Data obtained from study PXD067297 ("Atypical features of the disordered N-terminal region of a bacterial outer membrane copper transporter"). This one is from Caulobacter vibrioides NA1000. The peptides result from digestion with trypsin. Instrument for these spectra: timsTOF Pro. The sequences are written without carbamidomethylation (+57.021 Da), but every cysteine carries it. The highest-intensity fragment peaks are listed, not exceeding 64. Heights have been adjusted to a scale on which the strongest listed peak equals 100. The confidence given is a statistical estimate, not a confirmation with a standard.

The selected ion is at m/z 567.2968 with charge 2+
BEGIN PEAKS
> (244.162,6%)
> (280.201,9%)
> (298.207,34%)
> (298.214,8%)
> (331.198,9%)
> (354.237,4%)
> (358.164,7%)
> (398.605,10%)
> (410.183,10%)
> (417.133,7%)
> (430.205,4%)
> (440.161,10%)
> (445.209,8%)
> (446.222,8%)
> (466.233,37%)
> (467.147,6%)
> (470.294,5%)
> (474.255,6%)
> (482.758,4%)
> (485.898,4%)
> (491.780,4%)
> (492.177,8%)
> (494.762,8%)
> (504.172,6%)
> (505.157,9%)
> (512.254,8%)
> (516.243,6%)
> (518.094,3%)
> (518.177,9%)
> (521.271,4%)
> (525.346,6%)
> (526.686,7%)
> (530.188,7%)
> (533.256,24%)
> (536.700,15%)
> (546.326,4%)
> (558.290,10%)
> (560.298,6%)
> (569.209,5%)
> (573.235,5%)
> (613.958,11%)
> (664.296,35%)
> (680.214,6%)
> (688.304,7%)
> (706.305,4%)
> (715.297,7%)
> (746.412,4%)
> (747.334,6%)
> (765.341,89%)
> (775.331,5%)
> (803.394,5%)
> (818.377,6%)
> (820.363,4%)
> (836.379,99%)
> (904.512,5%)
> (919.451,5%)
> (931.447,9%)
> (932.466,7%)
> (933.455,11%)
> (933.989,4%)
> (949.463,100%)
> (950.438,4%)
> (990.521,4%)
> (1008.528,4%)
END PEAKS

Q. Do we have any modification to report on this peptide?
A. No, there is none to report.

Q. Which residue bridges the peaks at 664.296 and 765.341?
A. Subtraction gives 101.045, which matches the residue mass of threonine (T) (101.048).

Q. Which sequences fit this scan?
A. AILATMSDSPK
Posterior probability: 99%
Runners-up: none close

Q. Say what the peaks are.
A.
244.162  y(2)
280.201  b(3)-18
298.214  b(3)
331.198  y(3)
410.183  y(8)-17^2+
446.222  y(4)
466.233  y(9)-18^2+
470.294  b(5)
533.256  y(5)
558.290  precursor-18^2+
664.296  y(6)
747.334  y(7)-18
765.341  y(7)
803.394  b(8)
818.377  y(8)-18
836.379  y(8)
931.447  y(9)-18
949.463  y(9)